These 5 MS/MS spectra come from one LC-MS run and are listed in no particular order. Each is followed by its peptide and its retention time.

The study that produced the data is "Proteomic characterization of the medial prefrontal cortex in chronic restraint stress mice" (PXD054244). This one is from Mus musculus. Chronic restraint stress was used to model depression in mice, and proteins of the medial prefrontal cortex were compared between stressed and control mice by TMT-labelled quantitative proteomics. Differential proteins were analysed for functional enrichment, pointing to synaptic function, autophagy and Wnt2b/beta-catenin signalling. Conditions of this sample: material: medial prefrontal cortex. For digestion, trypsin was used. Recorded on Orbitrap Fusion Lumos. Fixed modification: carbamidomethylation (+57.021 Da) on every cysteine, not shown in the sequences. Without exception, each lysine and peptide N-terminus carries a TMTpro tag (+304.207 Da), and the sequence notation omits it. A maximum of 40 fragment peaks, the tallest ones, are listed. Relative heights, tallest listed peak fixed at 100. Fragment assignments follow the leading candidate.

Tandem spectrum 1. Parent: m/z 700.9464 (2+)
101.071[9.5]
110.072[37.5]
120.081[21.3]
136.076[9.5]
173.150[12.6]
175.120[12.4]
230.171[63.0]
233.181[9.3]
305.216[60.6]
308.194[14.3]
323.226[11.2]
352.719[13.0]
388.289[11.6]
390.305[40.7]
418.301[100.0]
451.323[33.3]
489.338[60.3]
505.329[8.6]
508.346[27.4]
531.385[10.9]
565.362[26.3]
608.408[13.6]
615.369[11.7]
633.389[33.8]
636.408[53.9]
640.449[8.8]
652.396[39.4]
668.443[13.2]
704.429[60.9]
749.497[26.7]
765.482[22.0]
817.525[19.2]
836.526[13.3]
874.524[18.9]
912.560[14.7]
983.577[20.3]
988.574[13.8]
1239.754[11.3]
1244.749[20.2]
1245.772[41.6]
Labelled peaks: 120.08 imm(F) | 305.22 tag ion | 390.31 a1 | 418.30 b1 | 451.32 y1 | 489.34 b2 | 508.35 y2 | 565.36 y3 | 608.41 a3 | 636.41 b3 | 652.40 y4 | 749.50 b4 | 765.48 y5 | 836.53 b5 | 912.56 y6 | 983.58 y7
Candidate: LAFLSGGK
Estimated confidence: near certain, 99%
tR = 45.7 min

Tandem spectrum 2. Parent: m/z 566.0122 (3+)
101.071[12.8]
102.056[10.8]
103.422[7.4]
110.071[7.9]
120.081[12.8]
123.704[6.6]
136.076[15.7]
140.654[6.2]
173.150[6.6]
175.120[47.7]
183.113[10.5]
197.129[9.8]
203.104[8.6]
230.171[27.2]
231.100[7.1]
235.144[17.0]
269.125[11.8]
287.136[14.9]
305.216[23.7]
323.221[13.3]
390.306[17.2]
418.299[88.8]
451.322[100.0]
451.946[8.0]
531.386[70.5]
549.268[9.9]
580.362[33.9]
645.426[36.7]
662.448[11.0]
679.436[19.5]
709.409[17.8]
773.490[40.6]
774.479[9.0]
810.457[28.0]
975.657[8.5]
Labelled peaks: 101.07 imm(Q) | 102.06 imm(E) | 203.10 internal TE-CO | 231.10 internal TE | 305.22 tag ion | 390.31 a1 | 418.30 b1 | 451.32 y1 | 531.39 b2 | 580.36 y2 | 645.43 b3 | 709.41 y3 | 773.49 b4 | 810.46 y4
Candidate: LINQLTEEK
Estimated confidence: near certain, 99%
tR = 43.8 min

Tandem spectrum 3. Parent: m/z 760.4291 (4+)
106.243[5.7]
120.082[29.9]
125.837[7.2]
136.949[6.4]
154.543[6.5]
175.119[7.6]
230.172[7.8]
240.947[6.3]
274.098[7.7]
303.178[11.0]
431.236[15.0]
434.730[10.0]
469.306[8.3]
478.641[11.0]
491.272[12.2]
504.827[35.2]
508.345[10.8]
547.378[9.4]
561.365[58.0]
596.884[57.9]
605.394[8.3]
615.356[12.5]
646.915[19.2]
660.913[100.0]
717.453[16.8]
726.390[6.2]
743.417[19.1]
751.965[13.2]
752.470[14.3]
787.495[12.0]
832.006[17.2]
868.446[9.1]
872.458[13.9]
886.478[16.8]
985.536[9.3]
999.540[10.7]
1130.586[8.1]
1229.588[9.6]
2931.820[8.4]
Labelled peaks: 120.08 imm(F) | 175.12 y1 | 303.18 y2 | 431.24 y3 | 469.31 b3^2 | 504.83 b4^2 | 561.37 b5^2 | 596.88 b6^2 | 615.36 y5 | 660.91 b7^2 | 717.45 b8^2 | 726.39 y6-NH3 | 743.42 y6 | 751.97 b9-H2O^2 | 752.47 b9-H2O^2 isotope | 787.50 b10-H2O^2 | 832.01 b11^2 | 872.46 y7 | 985.54 y8
Candidate: KAEALAQISAAFEDLEQALQQR
Estimated confidence: near certain, 99%
tR = 60.2 min

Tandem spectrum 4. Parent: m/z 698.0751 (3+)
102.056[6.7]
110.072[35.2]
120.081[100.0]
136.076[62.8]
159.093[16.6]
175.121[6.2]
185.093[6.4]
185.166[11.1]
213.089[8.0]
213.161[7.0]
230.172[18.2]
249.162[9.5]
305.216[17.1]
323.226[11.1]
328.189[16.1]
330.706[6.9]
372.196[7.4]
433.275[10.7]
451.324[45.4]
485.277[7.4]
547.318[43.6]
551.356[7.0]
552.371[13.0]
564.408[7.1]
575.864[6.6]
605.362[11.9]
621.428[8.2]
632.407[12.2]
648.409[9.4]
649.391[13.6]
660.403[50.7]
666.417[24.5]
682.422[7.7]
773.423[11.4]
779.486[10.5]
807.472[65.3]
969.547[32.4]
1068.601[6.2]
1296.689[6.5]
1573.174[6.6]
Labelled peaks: 102.06 imm(E) | 120.08 imm(F) | 136.08 imm(Y) | 305.22 tag ion | 433.28 b1 | 451.32 y1 | 547.32 b2 | 552.37 y2 | 632.41 a3 | 648.41 y3-H2O | 649.39 y3-NH3 | 660.40 b3 | 666.42 y3 | 807.47 b4 | 1296.69 b8-NH3
Candidate: QNLFYLETLNTK
Estimated confidence: near certain, 99%
tR = 49.7 min

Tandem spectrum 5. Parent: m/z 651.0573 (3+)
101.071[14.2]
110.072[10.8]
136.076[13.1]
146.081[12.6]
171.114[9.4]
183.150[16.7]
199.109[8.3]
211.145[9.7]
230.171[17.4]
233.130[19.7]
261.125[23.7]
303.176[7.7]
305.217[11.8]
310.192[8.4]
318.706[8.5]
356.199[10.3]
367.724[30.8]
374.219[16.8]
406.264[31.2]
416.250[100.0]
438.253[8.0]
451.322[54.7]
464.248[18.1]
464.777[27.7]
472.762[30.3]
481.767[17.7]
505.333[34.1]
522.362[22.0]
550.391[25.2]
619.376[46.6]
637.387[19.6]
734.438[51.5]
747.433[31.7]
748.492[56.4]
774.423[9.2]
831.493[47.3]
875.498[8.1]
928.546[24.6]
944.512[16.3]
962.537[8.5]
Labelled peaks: 101.07 imm(Q) | 305.22 tag ion | 406.26 b1 | 451.32 y1 | 505.33 b2 | 550.39 y2 | 619.38 b3 | 747.43 b4 | 748.49 y4 | 875.50 b5 | 944.51 b6-H2O
Candidate: TVNQQSVAAPTVK
Estimated confidence: near certain, 99%
tR = 28.2 min